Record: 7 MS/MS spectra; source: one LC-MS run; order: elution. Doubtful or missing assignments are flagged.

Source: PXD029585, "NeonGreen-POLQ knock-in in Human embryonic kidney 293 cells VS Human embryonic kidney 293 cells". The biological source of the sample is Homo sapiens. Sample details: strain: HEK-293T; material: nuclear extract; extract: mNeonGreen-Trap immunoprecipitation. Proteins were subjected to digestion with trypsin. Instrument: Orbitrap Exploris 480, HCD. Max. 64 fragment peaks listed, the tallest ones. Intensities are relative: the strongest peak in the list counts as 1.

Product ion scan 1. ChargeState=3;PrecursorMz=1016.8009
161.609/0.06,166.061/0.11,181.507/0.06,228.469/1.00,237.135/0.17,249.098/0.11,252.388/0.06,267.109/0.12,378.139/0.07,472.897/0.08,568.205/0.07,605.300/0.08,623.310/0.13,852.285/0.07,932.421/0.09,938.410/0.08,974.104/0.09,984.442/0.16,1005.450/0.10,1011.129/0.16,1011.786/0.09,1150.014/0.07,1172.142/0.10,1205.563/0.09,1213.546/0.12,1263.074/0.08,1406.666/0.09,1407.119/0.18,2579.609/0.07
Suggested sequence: unassigned

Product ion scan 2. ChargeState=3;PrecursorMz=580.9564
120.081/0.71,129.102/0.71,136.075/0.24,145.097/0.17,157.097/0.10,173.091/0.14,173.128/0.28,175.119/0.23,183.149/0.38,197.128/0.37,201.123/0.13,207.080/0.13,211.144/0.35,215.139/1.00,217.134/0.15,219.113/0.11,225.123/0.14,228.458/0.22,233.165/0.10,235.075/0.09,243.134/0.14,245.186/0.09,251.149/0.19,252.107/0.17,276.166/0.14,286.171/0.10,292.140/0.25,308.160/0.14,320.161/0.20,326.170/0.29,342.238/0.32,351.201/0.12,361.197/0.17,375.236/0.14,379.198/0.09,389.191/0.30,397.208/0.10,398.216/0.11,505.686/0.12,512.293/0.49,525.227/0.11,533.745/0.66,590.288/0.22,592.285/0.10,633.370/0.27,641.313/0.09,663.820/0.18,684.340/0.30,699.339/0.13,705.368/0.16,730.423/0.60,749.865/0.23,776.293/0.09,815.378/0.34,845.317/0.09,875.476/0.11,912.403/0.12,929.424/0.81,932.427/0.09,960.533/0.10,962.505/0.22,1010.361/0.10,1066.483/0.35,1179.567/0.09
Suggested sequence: unassigned

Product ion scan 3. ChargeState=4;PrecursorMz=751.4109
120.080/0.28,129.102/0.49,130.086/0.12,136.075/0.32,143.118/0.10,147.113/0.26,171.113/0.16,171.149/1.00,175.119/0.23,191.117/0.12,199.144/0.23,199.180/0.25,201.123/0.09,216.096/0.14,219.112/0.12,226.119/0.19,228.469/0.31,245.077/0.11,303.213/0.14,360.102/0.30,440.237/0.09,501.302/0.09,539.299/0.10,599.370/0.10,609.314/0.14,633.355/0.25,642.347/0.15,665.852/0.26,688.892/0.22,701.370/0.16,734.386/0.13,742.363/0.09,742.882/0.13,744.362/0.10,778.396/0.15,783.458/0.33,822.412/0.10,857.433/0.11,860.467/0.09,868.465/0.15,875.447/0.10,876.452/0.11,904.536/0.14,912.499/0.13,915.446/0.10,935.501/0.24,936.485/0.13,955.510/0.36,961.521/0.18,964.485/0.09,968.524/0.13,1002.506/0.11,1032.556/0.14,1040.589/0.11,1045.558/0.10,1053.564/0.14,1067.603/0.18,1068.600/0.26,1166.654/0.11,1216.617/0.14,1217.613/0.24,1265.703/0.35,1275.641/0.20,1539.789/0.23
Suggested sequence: VVDDEIYYFRKPIVPQKEPSPLLEK
Confidence: 0.90
Also possible: none found
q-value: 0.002
Assigned peaks:
* 120.080 = Imm-F
* 129.102 = y1-H2O
* 130.086 = y1-NH3
* 136.075 = Imm-Y
* 147.113 = y1
* 171.149 = a2
* 199.144 = b2
* 360.102 = DDE internal
* 599.370 = y5
* 633.355 = y11++
* 783.458 = y7
* 860.467 = b14-H2O++
* 912.499 = y8
* 935.501 = y23+++
* 968.524 = y24+++
* 1040.589 = y9
* 1166.654 = y19++
* 1265.703 = y11

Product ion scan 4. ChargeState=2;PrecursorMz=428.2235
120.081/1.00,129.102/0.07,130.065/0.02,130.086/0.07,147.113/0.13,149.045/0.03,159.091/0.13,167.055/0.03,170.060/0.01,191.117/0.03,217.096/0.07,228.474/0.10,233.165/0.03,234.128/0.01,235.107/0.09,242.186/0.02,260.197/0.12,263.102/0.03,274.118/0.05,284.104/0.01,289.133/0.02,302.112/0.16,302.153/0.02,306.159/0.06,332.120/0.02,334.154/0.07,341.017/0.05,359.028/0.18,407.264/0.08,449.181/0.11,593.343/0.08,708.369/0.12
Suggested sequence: unassigned

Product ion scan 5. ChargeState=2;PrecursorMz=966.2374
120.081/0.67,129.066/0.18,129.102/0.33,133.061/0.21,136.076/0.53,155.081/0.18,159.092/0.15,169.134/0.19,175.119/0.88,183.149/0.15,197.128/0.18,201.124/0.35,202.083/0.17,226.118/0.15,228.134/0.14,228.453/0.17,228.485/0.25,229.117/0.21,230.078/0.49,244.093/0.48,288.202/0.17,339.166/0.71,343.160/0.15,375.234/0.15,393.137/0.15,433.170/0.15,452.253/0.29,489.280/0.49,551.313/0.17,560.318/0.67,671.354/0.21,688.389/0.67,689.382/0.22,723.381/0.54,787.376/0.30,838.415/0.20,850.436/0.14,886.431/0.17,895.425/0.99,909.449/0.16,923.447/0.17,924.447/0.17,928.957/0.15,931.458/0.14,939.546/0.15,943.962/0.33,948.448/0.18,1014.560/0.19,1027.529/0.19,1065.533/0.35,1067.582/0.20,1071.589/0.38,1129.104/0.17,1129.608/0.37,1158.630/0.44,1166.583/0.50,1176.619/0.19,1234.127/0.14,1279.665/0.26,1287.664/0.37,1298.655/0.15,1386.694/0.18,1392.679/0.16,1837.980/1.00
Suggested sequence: unassigned

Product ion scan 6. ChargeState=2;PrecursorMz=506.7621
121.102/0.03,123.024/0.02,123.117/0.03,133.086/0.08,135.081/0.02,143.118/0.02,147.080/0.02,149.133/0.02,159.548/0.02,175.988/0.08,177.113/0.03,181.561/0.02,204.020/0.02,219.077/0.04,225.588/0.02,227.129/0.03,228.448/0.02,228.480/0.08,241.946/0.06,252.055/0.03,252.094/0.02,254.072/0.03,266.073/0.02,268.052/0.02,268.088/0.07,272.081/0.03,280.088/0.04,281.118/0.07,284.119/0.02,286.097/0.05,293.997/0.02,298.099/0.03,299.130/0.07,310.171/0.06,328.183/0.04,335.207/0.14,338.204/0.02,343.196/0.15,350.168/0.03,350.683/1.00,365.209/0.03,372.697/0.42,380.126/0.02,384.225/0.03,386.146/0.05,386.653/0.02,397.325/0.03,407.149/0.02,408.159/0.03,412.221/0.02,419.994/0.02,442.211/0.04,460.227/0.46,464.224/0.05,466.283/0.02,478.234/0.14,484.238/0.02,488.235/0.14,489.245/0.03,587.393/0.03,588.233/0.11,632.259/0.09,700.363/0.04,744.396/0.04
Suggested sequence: unassigned

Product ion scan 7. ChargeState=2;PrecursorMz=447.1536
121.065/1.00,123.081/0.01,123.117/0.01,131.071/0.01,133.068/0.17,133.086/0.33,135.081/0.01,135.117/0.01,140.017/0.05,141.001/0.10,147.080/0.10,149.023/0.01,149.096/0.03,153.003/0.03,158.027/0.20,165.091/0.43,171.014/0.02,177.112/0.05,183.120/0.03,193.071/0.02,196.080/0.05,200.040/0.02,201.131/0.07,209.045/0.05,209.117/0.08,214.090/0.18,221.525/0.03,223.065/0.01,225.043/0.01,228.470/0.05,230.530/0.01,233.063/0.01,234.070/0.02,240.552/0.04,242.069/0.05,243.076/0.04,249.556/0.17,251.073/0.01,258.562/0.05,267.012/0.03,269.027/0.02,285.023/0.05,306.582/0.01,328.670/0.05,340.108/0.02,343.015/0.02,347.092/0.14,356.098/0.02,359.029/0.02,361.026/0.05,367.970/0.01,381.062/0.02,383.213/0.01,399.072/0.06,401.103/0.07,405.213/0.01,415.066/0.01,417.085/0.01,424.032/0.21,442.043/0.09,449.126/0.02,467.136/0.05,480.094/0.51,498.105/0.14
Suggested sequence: none found